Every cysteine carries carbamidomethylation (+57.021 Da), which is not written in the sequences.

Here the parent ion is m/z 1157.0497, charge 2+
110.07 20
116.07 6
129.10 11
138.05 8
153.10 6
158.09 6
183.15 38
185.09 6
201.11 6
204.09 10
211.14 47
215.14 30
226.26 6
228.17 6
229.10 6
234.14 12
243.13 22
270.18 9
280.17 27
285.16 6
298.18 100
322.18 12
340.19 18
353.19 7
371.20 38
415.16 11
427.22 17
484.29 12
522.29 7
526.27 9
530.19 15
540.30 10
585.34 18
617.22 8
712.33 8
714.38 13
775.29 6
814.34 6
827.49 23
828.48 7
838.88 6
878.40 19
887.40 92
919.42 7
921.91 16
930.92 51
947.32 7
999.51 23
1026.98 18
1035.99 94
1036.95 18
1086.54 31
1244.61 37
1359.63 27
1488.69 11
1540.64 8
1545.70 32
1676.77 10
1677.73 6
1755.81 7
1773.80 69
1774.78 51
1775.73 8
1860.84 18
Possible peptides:
1) EIPLSPMGEDSASGDIETLHSK: 0.99
PTMs: none | Formula: C97H157N25O38S | Share of listed intensity explained: 81% | Backbone bonds with an ion: 16 of 21 | Observed mass: 2312.085 Da | Residues whose order the peaks leave open: E1-I2, S11-A12, G14-I16, S21-K22
Fragment ions:
ion	m/z
imm H	110.07
y1-H2O	129.10
internal-IP-CO	183.15
internal-SP	185.09
internal-PM-CO	201.11
internal-IP	211.14
a2	215.14
internal-PM	229.10
y2	234.14
b2	243.13
internal-PLS-H2O	280.17
internal-PLS	298.18
b3-H2O	322.18
b3	340.19
y3-H2O	353.19
y3	371.20
internal-PMGE	415.16
y4	484.29
b5-H2O	522.29
internal-PLSPM	526.27
internal-PMGED	530.19
b5	540.30
y5	585.34
internal-PMGEDS	617.22
y6	714.38
y16²⁺	838.88
y17-H2O²⁺	878.40
y17²⁺	887.40
y18-H2O²⁺	921.91
y18²⁺	930.92
y9	999.51
y20-H2O²⁺	1026.98
y20²⁺	1035.99
y10	1086.54
y12	1244.61
y13	1359.63
y14	1488.69
y15	1545.70
y17	1773.80
y18	1860.84

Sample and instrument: Peptides were produced with trypsin as the protease. The mass spectrometer was Orbitrap Exploris 480.